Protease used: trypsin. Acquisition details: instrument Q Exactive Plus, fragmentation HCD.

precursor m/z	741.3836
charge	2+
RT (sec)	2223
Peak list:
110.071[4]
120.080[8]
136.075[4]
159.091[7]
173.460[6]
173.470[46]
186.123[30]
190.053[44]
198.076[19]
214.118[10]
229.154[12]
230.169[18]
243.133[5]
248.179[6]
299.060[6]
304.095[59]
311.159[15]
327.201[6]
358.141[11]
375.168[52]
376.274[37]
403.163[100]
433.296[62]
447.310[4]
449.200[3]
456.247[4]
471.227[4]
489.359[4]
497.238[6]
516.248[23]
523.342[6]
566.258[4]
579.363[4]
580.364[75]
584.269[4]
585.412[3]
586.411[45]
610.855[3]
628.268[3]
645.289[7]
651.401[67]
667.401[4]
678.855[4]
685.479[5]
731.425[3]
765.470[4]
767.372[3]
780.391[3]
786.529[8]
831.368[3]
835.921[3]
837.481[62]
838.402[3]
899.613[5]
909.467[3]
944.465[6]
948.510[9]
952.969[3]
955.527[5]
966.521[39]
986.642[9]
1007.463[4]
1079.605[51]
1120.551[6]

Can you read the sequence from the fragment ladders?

The precursor has m/z 741.3836 and charge 2+, which gives a neutral mass of 1480.753 Da.

y ladder, read from the C-terminal end, beginning with water plus a proton (19.018):
y1 376.274: +357.256 = K(+229.16)
y2 433.296: +57.022 = G
y3 580.364: +147.068 = F
y4 651.401: +71.037 = A
y5 837.481: +186.080 = W
y6 966.521: +129.040 = E
y7 1079.605: +113.084 = L/I
Delta (MH+ - last y): 402.15 = an unresolved gap

b ladder (N-terminus first), start = proton (1.007):
b1 190.053: +189.046 = M(+15.99) with the terminal +42.01
b2 304.095: +114.042 = N
b3 403.163: +99.068 = V
b4 516.248: +113.085 = L/I
b5 645.289: +129.041 = E
b6 831.368: +186.079 = W

Peptide: [+42.0106]-M[+15.9949]NVLEWAFGK[+229.1629] | calculated mass: 1480.759 Da. Caveat: nothing in these steps tells L from I.

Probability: 0.99
Labelled peaks:
ion	m/z
b3	403.16
y3	580.36
y4	651.40
y5	837.48
y2	433.30
b2	304.10
a3	375.17
y7	1079.61
b1	190.05
y6	966.52
y1	376.27
internal NV-28	186.12
b4	516.25
cleaved tag	230.17
internal NV	214.12
y6-18	948.51
immonium F	120.08
b5	645.29
immonium W	159.09
internal NVL	327.20
internal LE	243.13
internal NVLE	456.25
b6	831.37
b5-17	628.27
b6-64	767.37
b7-64	838.40